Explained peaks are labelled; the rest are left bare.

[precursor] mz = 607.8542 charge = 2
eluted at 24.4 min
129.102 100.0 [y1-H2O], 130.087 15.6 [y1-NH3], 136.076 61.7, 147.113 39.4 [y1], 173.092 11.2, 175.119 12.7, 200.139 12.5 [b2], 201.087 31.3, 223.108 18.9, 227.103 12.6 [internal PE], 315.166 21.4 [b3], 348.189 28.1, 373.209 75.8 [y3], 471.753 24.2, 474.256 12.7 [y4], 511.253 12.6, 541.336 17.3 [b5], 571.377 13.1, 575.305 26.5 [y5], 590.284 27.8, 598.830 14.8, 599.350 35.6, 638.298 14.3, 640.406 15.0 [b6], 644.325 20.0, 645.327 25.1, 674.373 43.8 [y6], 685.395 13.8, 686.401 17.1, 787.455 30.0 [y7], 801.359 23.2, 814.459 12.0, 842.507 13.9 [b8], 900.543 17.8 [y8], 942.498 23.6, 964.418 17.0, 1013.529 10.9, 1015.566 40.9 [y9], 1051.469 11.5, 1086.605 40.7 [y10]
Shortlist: {"KADLIVTTPEK": "99%"}
PTMs: none
Elemental formula: C54H95N13O18
Theoretical neutral mass: 1213.6918 Da
Error: +1.7 ppm
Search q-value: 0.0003
Measured neutral mass: 1213.694 Da
Specificity: one end was not made by the enzyme

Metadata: Conditions of this sample: run type: standard; material: synthetic tryptic peptide pool. Instrument = Orbitrap Fusion ETD; fragmentation = HCD. The peptides are synthetic standards.